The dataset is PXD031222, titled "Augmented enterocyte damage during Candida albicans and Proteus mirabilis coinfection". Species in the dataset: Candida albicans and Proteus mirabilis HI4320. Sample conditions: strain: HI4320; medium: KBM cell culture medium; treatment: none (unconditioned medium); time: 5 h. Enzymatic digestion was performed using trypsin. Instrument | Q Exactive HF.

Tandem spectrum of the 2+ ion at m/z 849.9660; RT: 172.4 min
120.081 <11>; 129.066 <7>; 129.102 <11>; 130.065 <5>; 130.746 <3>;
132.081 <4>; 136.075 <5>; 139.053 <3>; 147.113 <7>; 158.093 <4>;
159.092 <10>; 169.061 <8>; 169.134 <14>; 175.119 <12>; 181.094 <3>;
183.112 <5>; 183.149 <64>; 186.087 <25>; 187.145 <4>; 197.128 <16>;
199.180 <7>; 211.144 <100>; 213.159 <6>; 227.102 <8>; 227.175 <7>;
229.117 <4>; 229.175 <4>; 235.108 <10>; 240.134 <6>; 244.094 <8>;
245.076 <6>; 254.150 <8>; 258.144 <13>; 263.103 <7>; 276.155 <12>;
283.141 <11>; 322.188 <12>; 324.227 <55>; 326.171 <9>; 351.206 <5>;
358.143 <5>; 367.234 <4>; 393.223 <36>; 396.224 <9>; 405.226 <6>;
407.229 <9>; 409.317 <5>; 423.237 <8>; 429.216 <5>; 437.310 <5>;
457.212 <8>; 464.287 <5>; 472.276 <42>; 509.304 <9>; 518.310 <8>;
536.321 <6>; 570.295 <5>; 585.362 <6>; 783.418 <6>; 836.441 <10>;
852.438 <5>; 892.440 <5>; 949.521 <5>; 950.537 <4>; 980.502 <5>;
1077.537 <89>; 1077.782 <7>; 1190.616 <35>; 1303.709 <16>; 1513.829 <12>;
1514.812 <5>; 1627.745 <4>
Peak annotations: 175.119 (y1 +R) | 322.188 (y2 +F) | 393.223 (y3 +A) | 980.502 (y8) | 1077.537 (y9 +P) | 1190.616 (y10 +L) | 1303.709 (y11 +I) | 1513.829 (y13 +PL) | 186.087 (b2 +GQ) | 283.141 (b3 +P) | 396.224 (b4 +L) | 509.304 (b5 +I) | 169.061 (b2-NH3) | 158.093 (a2) | 324.227 (internal PLI) | 358.143 (internal PEM) | 437.310 (internal PLIL) | 457.212 (internal PEMV) | 570.295 (internal PEMVI) | 120.081 (immonium F)
Best match: GQPLILPEMVIDAFR, probability 0.99
Modifications: none | Elemental formula: C78H127N19O21S | Calculated mass: 1697.9175 Da | Mass error: -0.0 ppm | Explained intensity: 41% | Bond coverage: 9 of 14 | Source protein: Aminopeptidase N (pepN, B4EVC1) | Protein positions: 586-600 | Organism: Proteus mirabilis | Measured neutral mass: 1697.917 Da
Another precursor seems to contribute: AIHTLWNILDEVDQQWLPVEK, 3+, precursor 849.78. Ions: 147.113 (y1) | 276.155 (y2) | 423.237 (b4) | 472.276 (y4) | 536.321 (b5) | 585.362 (y5) | 836.441 (b7) | 949.521 (b8)